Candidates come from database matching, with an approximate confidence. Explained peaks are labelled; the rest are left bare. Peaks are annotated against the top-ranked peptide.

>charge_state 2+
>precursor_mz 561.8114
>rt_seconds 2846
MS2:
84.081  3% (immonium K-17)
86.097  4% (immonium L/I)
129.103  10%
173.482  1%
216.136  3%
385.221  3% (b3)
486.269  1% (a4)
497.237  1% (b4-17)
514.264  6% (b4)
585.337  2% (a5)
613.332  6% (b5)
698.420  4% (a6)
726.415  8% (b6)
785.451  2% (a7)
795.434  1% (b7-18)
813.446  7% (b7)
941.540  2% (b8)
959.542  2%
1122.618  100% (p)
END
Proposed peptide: RLDEVISKY (secure)
Theoretical neutral mass: 1121.6081 Da
Intensity explained: 90%
Bond coverage: 6 of 8
Source protein: Death domain-associated protein 6 (DAXX, Q9UER7)
Protein positions: 371-379
Organism: Homo sapiens
Measured neutral mass: 1121.608 Da
Order not shown by the fragments: R1-D3

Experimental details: The sample comes from Homo sapiens. Recorded for this sample: run type: fraction series; strain: SK-N-MC expressing HLA-A*02:01; material: cells; health: Ewing sarcoma; treatment: untreated; extract: HLA class I peptides (bb7.2 immunoprecipitation); fraction: 7. Digestion: none; peptides measured without protease treatment. What were the spectra measured on? Orbitrap Fusion.